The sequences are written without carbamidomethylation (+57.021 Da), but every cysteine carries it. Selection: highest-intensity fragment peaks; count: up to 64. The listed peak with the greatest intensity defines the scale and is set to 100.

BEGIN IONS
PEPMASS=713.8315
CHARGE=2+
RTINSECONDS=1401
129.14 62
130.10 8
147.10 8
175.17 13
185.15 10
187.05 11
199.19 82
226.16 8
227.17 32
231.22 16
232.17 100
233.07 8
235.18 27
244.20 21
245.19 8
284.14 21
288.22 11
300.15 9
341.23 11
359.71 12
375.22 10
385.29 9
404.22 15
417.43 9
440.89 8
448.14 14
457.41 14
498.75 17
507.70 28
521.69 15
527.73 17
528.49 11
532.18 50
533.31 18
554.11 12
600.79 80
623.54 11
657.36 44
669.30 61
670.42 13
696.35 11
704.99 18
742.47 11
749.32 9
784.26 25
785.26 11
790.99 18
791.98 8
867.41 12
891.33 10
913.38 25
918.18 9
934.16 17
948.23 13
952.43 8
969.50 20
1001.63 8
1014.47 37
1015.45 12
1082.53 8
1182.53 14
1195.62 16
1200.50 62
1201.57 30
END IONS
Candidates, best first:
1) LLGETEDHGAGDGR	99%
Mods: none; Molecular formula: C57H91N19O24; Theoretical neutral mass: 1425.6484 Da; Precursor error: +0.0 ppm; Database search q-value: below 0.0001
Ions assigned:
y1: 175.17
a2: 199.19
b2: 227.17
y2: 232.17
b3: 284.14
a4: 385.29
y4: 404.22
y9 2+: 457.41
y10 2+: 507.70
y6: 532.18
y6 M+1: 533.31
y12 2+: 600.79
y13 2+: 657.36
y7: 669.30
y7 M+1: 670.42
p-H2O 2+: 704.99
y8: 784.26
y8 M+1: 785.26
a8: 867.41
y9: 913.38
b9: 952.43
y10: 1014.47
y10 M+1: 1015.45
b12: 1195.62
y12: 1200.50
y12 M+1: 1201.57

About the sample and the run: Sample organism: Mycolicibacterium smegmatis. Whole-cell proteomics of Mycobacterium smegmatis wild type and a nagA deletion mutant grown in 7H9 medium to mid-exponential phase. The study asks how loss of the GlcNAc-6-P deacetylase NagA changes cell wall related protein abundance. Experimental condition: material: whole cells; medium: Middlebrook 7H9; time: mid-exponential phase (OD600 0.8); genotype: nagA deletion mutant. Cleaved with trypsin. Analysis was carried out on Orbitrap Fusion. Expect fragment mass errors of up to 0.5 m/z.